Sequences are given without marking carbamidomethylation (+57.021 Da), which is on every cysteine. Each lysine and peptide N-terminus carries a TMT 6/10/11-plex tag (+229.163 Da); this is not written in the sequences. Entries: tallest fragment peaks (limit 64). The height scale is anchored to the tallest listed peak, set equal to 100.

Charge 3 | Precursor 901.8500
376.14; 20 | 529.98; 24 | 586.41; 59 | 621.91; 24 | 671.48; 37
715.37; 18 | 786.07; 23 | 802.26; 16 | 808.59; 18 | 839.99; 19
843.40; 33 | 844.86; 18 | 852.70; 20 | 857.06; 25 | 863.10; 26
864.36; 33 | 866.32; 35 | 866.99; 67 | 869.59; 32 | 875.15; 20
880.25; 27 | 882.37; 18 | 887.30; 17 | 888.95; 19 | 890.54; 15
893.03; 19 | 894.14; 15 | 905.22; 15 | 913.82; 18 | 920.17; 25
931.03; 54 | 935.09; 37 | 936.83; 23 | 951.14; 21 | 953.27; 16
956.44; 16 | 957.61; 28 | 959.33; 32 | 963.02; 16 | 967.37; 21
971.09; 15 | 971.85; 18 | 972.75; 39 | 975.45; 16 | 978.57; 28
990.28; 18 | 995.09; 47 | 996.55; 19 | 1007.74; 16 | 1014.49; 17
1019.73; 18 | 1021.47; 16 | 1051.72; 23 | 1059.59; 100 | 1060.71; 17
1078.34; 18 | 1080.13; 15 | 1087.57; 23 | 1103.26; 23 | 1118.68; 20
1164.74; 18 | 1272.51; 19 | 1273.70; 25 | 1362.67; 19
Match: VTIALHHGLAVFQDEGAEPLK (high)
PTMs: only the fixed ones | Formula: C118[13C]8H201N29[15N]2O34 | Calculated monoisotopic mass: 2702.5161 Da | Share of listed intensity explained: 40% | Bond coverage: 11 of 20 | Precursor neutral mass: 2702.528 Da | Specificity: one end was not made by the enzyme | Residues whose order the peaks leave open: V1-H6, H7-G8, L9-A10, F12-Q13, P19-L20
Ions assigned: [(376.14, "y1"), (529.98, "b8^2"), (586.41, "y3"), (621.91, "b10^2"), (671.48, "b11^2"), (715.37, "y4"), (843.40, "y6"), (864.36, "b6"), (866.99, "b14^2"), (931.03, "b15^2"), (959.33, "b16^2"), (972.75, "y7"), (995.09, "b17^2"), (1059.59, "b18^2"), (1087.57, "y8"), (1164.74, "b20^2"), (1362.67, "y10")]

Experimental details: Species: Homo sapiens. enzyme=trypsin. Acquisition details: instrument Orbitrap Fusion, fragmentation CID. Fragment m/z values are accurate only to about 0.5.